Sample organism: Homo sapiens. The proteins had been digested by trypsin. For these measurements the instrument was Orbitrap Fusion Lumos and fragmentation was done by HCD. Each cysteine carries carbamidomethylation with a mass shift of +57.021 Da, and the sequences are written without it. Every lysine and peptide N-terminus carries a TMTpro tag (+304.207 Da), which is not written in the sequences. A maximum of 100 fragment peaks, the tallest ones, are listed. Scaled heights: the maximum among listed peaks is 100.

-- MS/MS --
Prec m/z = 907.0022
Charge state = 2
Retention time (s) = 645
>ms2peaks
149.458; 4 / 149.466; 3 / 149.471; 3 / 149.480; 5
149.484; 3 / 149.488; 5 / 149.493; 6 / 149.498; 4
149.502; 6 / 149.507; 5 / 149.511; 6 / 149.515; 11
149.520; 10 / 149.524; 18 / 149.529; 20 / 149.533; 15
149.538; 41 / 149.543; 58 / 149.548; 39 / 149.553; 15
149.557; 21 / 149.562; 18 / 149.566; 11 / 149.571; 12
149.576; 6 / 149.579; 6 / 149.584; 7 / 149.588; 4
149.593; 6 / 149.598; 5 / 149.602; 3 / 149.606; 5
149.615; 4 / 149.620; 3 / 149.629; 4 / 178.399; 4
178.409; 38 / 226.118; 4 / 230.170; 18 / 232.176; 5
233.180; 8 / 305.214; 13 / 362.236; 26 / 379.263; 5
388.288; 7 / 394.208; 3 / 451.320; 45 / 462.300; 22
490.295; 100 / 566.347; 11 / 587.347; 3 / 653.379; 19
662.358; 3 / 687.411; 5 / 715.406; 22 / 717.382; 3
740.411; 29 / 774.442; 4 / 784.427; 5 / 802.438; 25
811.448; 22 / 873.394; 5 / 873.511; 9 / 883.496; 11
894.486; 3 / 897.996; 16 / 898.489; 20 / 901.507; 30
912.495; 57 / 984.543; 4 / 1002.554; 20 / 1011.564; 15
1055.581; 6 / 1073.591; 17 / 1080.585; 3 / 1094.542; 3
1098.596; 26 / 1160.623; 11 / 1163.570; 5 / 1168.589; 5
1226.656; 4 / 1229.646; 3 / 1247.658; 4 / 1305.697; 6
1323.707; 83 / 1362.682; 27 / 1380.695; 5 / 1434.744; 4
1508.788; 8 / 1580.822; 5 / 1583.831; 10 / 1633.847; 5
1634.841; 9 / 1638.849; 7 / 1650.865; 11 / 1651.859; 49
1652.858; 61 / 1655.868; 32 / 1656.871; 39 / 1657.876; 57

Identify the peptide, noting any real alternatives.
GQPQSVTASSDK (99%)

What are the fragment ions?
490.295 (b2); 1323.707 (y10); 912.495 (y6); 451.320 (y1); 901.507 (b6); 740.411 (y4); 1362.682 (b11); 1098.596 (y8); 362.236 (b1); 802.438 (b5); 715.406 (b4); 811.448 (y5); 462.300 (a2); 1002.554 (b7); 898.489 (precursor-NH3^2); 653.379 (y3); 1073.591 (b8); 897.996 (precursor-H2O^2); 1011.564 (y7); 305.214 (intact tag); 566.347 (y2); 883.496 (b6-H2O); 1160.623 (b9); 873.511 (a6); 1305.697 (y10-H2O); 1055.581 (b8-H2O); 784.427 (b5-H2O); 687.411 (a4); 226.118 (int QP); 774.442 (a5); 1434.744 (y11-NH3); 1226.656 (y9); 1247.658 (b10); 984.543 (b7-H2O); 717.382 (y11-H2O^2); 1080.585 (y8-H2O); 662.358 (y10^2); 894.486 (y6-H2O); 1229.646 (b10-H2O); 587.347 (b3)

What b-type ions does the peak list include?
b1, b2, b3, b4, b5, b6, b7, b8, b9, b10 and b11.

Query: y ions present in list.
y1, y2, y3, y4, y5, y6, y7, y8, y9 and y10.

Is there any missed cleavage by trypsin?
There are none.

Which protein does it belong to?
ADP-ribosylation factor GTPase-activating protein 1 (ARFGAP1, Q8N6T3), residues 151 to 162.